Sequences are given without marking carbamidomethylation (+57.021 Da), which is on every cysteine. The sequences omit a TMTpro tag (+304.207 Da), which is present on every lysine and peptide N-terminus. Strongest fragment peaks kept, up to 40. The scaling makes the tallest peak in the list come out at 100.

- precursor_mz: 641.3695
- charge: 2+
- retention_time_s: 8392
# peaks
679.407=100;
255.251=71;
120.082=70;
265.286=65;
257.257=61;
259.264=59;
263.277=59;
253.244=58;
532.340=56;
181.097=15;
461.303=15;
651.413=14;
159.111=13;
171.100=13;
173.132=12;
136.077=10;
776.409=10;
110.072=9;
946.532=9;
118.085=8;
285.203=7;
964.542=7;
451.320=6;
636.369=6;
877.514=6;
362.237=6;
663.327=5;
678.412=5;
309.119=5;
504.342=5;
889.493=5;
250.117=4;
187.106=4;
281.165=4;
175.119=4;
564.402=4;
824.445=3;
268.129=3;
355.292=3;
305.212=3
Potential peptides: {"GVAFPTSISV": 0.99}
Theoretical neutral mass: 1280.7301 Da | Bonds covered: 7 of 9 | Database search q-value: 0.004 | Neutral mass: 1280.724 Da | Termini: one end was not made by the enzyme
Interpreted peaks: {"y1": 118.09, "immonium F": 120.08, "y2-H2O": 187.11, "tag ion": 305.21, "b1": 362.24, "b2": 461.30, "a3": 504.34, "b3": 532.34, "a4": 651.41, "b4": 679.41, "b6": 877.51, "b7-H2O": 946.53, "b7": 964.54}

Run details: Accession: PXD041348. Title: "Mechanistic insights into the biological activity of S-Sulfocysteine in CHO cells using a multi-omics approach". The specimen is from Cricetulus griseus. The protease here was trypsin. The measurements were made on timsTOF Pro.